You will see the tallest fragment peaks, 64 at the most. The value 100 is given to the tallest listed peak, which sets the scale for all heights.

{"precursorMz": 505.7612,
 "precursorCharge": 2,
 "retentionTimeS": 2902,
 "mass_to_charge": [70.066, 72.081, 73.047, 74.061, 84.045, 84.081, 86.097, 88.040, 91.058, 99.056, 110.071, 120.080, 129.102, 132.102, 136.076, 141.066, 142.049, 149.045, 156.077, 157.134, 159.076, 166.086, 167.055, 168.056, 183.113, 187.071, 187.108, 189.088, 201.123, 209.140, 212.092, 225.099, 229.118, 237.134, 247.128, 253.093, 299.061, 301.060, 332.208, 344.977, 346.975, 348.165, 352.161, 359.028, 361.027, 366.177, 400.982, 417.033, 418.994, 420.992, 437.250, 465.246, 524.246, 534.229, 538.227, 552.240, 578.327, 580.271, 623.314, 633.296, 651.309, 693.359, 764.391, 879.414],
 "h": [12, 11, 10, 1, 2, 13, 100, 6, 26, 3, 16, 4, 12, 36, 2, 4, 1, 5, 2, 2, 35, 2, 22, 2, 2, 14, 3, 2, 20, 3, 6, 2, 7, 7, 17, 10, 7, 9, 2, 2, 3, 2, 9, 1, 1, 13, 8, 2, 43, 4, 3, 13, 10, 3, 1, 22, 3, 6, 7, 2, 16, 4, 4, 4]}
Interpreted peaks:
132.102  y1
247.128  y2
187.071  b2
552.240  b5
651.309  b6
764.391  b7
879.414  b8
229.118  y2-18
578.327  y5-18
693.359  y6-18
534.229  b5-18
633.296  b6-18
88.040  a1
159.076  a2
524.246  a5
623.314  a6
209.140  HV-28 internal
225.099  DH-28 internal
237.134  HV internal
253.093  DH internal
352.161  DHV internal
366.177  LDH internal
465.246  LDHV internal
72.081  imm V
86.097  imm L/I
110.071  imm H
Candidate peptides:
- DALDHVIDI (confident, 99%)
PTMs: none | Chemical formula: C44H71N11O16 | Bonds covered: 5 of 8 | From protein: F-box/WD repeat-containing protein 5 (FBXW5, Q969U6) | Position in protein: 393-401 | Organism: Homo sapiens | Observed mass: 1009.508 Da | Residues the ladder does not order: D1-A2, L3-H5

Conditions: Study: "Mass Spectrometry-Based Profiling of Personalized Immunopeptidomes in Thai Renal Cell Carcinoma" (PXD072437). The sample derives from Homo sapiens. Immunopeptidomes of renal cell carcinoma tumours from 13 patients were profiled to find tumour-specific HLA class I ligands and neoantigens. Patient exome sequencing gave personalised protein databases. Peptides were identified by database search and de novo sequencing, and each tumour's peptides were fractionated and run as a fraction series. Tissue pulverised and lysed; HLA class I complexes immunopurified with W6/32 antibody on Protein G; peptides eluted in 10% acetic acid; offline RP-HPLC into 11 pooled fractions; nano LC-MS/MS on Q Exactive, label-free. Measurement was carried out with no protease digestion. The spectra were recorded on Q Exactive HF.